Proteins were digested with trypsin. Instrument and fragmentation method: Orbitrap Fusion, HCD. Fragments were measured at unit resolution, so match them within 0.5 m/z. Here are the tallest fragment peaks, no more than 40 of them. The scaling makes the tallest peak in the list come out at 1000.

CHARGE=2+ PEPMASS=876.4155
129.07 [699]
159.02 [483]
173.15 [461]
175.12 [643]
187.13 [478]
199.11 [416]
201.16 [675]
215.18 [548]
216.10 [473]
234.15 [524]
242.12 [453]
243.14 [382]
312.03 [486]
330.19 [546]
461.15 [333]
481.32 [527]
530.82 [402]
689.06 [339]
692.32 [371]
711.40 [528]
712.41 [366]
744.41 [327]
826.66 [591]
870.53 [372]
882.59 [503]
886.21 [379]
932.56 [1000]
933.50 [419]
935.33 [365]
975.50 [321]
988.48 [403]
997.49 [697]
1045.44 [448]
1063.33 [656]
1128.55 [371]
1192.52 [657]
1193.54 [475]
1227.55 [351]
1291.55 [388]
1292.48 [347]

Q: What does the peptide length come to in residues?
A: The peptide is 14 residues long.

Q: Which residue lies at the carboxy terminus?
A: Arginine (R)

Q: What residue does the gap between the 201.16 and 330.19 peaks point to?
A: Gap of 129.03 observed, consistent with residue mass 129.04 for glutamate (E).

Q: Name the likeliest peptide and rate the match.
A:
1) LSEMVEEELEQM[+15.9949]IR [very high]

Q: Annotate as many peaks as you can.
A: a2 (173.15); y1 (175.12); b2 (201.16); b3 (330.19); b4 (461.15); y5 (692.32); y8 (1063.33); y9 (1192.52); y9 13C (1193.54); y10 (1291.55); y10 13C (1292.48)

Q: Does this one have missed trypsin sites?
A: Zero.

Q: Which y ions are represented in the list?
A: y1, y5, y8, y9 and y10.